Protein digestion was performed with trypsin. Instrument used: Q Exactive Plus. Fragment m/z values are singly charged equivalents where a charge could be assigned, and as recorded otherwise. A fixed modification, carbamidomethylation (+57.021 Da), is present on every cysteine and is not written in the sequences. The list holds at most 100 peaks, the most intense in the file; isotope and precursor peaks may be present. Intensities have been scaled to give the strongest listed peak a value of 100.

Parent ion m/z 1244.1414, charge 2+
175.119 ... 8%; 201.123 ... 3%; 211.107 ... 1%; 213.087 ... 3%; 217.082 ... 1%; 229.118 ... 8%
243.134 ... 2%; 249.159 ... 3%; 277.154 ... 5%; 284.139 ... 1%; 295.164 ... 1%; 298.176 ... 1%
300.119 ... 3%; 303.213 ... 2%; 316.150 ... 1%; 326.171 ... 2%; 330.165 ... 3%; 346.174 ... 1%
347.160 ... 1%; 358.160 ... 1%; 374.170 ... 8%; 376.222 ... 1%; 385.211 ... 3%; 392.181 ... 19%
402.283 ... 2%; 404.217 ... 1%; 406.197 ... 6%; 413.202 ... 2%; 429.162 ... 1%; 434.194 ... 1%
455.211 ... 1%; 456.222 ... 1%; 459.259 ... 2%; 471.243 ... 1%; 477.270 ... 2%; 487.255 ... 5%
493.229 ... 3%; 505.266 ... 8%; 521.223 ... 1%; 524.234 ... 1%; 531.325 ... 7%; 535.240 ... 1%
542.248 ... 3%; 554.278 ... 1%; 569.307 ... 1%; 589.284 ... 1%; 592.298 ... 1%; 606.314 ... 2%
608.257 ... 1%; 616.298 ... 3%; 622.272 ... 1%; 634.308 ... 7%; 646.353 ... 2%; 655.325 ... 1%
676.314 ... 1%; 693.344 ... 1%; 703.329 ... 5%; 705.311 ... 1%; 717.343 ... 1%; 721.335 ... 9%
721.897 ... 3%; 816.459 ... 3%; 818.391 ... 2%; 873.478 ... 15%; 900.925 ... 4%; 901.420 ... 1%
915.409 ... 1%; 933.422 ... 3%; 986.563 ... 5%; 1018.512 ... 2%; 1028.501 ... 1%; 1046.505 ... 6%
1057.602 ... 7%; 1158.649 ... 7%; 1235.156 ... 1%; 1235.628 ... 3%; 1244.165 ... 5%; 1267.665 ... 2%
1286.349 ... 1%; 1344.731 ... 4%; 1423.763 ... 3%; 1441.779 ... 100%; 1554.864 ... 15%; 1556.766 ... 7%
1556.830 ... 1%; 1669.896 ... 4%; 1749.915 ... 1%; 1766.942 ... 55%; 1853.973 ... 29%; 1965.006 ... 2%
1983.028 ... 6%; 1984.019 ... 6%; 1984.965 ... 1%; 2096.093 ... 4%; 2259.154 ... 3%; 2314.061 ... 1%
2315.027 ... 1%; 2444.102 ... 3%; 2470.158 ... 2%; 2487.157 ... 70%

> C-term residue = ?
Arginine, symbol R.

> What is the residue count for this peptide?
Length: 22 residues.

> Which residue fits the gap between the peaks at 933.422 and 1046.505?
The spacing comes out at 113.083. That corresponds to leucine or isoleucine (L/I), residue mass 113.084.

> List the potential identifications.
EVYLESPDIPWTAIGGLDEVKR
ID confidence: 0.99

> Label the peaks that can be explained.
y1 +R at 175.12, y2 +K at 303.21, y3 +V at 402.28, y4 +E at 531.33, y5 +D at 646.35, y7 +GL at 816.46, y8 +G at 873.48, y9 +I at 986.56, y10 +A at 1057.60, y11 +T at 1158.65, y12 +W at 1344.73, y13 +P at 1441.78, y14 +I at 1554.86, y15 +D at 1669.90, y16 +P at 1766.94, y17 +S at 1853.97, y18 +E at 1983.03, y19 +L at 2096.09, y20 +Y at 2259.15, b2 +EV at 229.12, b3 +Y at 392.18, b4 +L at 505.27, b5 +E at 634.31, b6 +S at 721.34, b7 +P at 818.39, b8 +D at 933.42, b9 +I at 1046.51, y13-H2O at 1423.76, y16-NH3 at 1749.92, y18-H2O at 1965.01, b2-H2O at 211.11, b3-H2O at 374.17, b4-H2O at 487.26, b5-H2O at 616.30, b6-H2O at 703.33, b8-H2O at 915.41, b9-H2O at 1028.50, a2 at 201.12, a4 at 477.27, a5 at 606.31, a6 at 693.34, a9 at 1018.51, precursor-NH3++ at 1235.63, internal PD at 213.09, internal ES at 217.08, internal LE at 243.13, internal YL-CO at 249.16, internal YL at 277.15, internal PW at 284.14, internal SPD at 300.12, internal PDI at 326.17, internal LES at 330.17, internal LDE at 358.16, internal VYL at 376.22, internal YLE at 406.20, internal SPDI at 413.20, internal ESPD at 429.16, internal PWTA at 456.22, internal YLES at 493.23, internal PWTAI at 569.31, y18 isotope at 1984.02

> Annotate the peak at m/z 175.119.
m/z 175.119, ion y1, the last residue (R), charge 1+.